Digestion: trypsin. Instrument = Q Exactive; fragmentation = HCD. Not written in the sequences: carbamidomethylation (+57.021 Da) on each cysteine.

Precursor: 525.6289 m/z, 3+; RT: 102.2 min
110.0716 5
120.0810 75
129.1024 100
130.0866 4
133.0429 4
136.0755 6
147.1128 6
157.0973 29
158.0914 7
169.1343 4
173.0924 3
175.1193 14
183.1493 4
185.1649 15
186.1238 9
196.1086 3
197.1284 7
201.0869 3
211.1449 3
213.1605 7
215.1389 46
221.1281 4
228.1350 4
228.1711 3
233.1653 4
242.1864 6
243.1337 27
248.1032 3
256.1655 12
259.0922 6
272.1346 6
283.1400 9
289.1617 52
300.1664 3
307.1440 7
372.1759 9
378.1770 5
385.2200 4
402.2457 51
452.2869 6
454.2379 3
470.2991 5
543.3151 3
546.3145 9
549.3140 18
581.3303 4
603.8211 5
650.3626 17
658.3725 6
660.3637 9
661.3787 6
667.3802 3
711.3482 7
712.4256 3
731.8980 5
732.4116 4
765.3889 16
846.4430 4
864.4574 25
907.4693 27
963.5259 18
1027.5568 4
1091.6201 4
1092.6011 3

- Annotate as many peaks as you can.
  {"120.0810": "Imm-F", "129.1024": "a1", "130.0866": "y1-NH3", "133.0429": "Imm-C(cam)", "147.1128": "y1", "157.0973": "b1", "228.1711": "a2", "256.1655": "b2", "300.1664": "int. NGK", "307.1440": "y2", "378.1770": "y3", "454.2379": "y8(2+)", "603.8211": "y11(2+)", "660.3637": "y12(2+)", "711.3482": "y6", "907.4693": "y8"}

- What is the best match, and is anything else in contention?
  #1 (carb)-LVINGKPVSVFACK: 0.90

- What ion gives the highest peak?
  The identity of the m/z 129.1024 peak is a1: the first residue (L), charge 1+, minus CO.

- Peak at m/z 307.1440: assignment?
  m/z 307.1440 represents y2, namely the last 2 residues (CK), charge 1+.